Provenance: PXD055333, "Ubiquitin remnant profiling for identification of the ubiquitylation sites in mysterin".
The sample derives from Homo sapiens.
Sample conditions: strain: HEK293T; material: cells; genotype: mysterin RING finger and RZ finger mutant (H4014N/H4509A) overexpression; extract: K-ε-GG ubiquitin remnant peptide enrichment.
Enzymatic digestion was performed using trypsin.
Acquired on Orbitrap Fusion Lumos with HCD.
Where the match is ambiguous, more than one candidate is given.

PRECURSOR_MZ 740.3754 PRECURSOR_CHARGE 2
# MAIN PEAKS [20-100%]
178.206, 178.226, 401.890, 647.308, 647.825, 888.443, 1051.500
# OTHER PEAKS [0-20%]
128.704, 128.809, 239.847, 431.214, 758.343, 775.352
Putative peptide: VSK[+114.0429]YIQEQNEK
Certainty: 0.90
PTMs: a diglycine remnant of ubiquitin on K3; Molecular formula: C63H102N18O23; Calculated monoisotopic mass: 1478.7365 Da; Explained intensity: 44%; Backbone bonds with an ion: 4 of 10; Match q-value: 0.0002; Protein's organism: Homo sapiens; Precursor neutral mass: 1478.736 Da
Ions assigned: 647.308: y5, 758.343: y6-NH3, 775.352: y6, 888.443: y7, 1051.500: y8